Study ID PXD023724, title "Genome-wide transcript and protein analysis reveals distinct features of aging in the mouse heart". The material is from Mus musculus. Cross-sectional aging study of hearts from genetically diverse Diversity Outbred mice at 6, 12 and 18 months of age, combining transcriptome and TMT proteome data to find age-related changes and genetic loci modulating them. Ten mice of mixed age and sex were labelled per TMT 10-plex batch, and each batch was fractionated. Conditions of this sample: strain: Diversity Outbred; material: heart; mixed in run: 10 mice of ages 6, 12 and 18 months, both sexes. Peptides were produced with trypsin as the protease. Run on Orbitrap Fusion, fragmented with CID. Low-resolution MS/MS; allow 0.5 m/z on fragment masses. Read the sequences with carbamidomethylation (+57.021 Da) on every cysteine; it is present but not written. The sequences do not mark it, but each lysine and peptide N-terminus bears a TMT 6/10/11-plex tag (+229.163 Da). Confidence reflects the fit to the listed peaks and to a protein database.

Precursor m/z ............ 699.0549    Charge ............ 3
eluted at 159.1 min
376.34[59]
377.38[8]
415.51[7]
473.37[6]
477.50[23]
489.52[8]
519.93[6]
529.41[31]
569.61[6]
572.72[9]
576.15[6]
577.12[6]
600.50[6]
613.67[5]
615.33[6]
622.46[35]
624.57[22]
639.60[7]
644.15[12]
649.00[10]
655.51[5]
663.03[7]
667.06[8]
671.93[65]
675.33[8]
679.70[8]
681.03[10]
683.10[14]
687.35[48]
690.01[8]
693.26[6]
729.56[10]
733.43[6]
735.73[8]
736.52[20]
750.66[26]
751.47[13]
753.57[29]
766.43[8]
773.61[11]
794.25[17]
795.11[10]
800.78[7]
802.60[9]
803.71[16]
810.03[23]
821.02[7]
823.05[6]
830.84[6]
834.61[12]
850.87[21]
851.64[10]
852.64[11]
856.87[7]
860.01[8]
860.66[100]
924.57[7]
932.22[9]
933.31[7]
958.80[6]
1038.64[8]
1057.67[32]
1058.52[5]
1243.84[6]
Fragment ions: 376.34 -> y1 +K | 477.50 -> y2 +T | 624.57 -> y3 +F | 753.57 -> y4 +E | 852.64 -> y5 +V | 1038.64 -> y6 +W | 519.93 -> y6++ | 569.61 -> y7++ +V | 1057.67 -> b8 | 1243.84 -> b9 +W | 622.46 -> b9++ | 671.93 -> b10++ +V | 810.03 -> b12++ +EF | 860.66 -> b13++ +T | 834.61 -> y5-H2O | 803.71 -> y12-H2O++ | 663.03 -> b10-H2O++ | 729.56 -> a5 | 529.41 -> b3 or b8++ | 736.52 -> b11++ or y4-NH3 | 1058.52 -> b8 isotope
Top hit: IEGLDSNVWVEFTK, probability 99%
PTMs: only the fixed ones
Share of listed intensity explained: 56%
Protein: Kynurenine--oxoglutarate transaminase 3 (Kyat3, Q71RI9)
Location: 46-59
Taxon: Mus musculus
Precursor neutral mass: 2094.143 Da